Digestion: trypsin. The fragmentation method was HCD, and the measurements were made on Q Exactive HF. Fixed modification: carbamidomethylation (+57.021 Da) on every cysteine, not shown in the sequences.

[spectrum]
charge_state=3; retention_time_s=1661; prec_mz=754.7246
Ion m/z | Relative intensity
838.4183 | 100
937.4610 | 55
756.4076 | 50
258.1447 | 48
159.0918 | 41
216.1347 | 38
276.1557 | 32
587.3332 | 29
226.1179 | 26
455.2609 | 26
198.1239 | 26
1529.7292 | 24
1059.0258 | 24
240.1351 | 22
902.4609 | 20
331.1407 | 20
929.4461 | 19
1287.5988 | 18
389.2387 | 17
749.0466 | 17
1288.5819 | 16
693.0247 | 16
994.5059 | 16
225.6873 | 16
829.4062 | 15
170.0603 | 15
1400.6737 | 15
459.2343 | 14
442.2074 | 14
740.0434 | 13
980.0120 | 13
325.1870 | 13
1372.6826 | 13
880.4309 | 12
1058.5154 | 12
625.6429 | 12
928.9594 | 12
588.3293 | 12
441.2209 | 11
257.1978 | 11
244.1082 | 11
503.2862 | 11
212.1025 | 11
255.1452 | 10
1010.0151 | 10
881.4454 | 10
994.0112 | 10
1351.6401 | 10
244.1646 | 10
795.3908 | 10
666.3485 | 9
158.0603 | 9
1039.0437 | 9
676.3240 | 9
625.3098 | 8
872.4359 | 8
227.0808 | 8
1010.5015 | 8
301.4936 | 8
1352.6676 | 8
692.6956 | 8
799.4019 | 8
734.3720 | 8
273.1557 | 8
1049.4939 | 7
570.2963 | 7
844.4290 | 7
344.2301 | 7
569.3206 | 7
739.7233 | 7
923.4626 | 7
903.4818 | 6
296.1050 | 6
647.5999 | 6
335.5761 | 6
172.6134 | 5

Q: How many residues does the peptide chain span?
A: Its length is 19 residues.

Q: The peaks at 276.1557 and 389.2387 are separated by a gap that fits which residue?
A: Observed 113.0830, residue mass 113.0841, matched to leucine or isoleucine (L/I).

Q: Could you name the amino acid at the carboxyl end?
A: Lysine [K].

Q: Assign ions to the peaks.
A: 276.1557 -> y2, 389.2387 -> y3, 503.2862 -> y4, 666.3485 -> y5, 795.3908 -> y6, 1351.6401 -> y11, 676.3240 -> y11(2+), 838.4183 -> y14(2+), 902.4609 -> y15(2+), 1010.0151 -> y17(2+), 692.6956 -> y18(3+), 244.1082 -> b2, 331.1407 -> b3, 459.2343 -> b4, 587.3332 -> b5, 880.4309 -> b15(2+), 937.4610 -> b16(2+), 994.0112 -> b17(2+), 1058.5154 -> b18(2+), 258.1447 -> y2-H2O, 1049.4939 -> y8-NH3, 829.4062 -> y14-H2O(2+), 441.2209 -> b4-H2O, 442.2074 -> b4-NH3, 569.3206 -> b5-H2O, 570.2963 -> b5-NH3, 928.9594 -> b16-NH3(2+), 749.0466 -> p-NH3(3+), 198.1239 -> int. PQ-CO, 216.1347 -> int. SK, 226.1179 -> int. PQ, 255.1452 -> int. GSK-H2O, 257.1978 -> int. KK, 273.1557 -> int. GSK, 325.1870 -> int. PQV, 344.2301 -> int. SKK, 159.0918 -> Imm-W, 693.0247 -> y18(3+)+i, 994.5059 -> b17(2+)+i, 1059.0258 -> b18(2+)+i

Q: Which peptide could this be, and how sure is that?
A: WGSKKPQVVGERDEYNIEK [99%]